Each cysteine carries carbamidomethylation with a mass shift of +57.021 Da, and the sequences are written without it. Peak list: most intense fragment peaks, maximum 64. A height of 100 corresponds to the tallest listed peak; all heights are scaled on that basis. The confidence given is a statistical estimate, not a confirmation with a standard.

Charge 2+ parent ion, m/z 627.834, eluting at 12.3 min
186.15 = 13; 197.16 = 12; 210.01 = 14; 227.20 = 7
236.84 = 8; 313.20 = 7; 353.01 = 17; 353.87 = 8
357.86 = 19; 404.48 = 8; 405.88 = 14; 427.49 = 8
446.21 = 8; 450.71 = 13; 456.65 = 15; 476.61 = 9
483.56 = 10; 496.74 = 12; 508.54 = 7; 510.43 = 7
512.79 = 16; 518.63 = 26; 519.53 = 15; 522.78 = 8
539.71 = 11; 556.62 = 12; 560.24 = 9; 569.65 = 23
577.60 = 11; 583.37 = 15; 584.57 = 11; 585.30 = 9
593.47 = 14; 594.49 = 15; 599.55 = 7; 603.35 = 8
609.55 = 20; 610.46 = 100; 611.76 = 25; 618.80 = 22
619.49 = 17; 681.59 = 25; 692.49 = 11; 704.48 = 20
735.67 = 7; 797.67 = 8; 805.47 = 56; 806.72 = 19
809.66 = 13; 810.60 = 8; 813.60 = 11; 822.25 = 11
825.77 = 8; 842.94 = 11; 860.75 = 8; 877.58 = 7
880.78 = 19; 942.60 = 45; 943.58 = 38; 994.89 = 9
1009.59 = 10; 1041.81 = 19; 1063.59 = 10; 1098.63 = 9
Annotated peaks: y(4) = 404.48 | y(8) = 704.48 | y(8)²⁺ = 353.01 | y(9) = 805.47 | y(10) = 942.60 | b(3) = 313.20 | b(11) = 1009.59 | y(7)-H2O = 599.55 | b(2)-NH3 = 197.16 | b(12)-NH3 = 1063.59 | a(2) = 186.15 | a(6) = 610.46 | parent-H2O²⁺ = 618.80
Proposed peptide: NVVHTSVGGTGAR [very high]
Matched intensity: 33% | Bond coverage: 5 of 12 | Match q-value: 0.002 | Measured neutral mass: 1253.653 Da

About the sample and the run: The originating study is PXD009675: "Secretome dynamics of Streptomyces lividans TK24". The analysed material came from Streptomyces lividans TK24. Sample conditions: strain: TK24; material: culture supernatant (secretome); medium: minimal medium; time: late-log exponential phase; method: in-solution digestion. The peptides result from digestion with trypsin. The fragmentation method was CID. Fragment masses are of low resolution, good to about 0.5 m/z.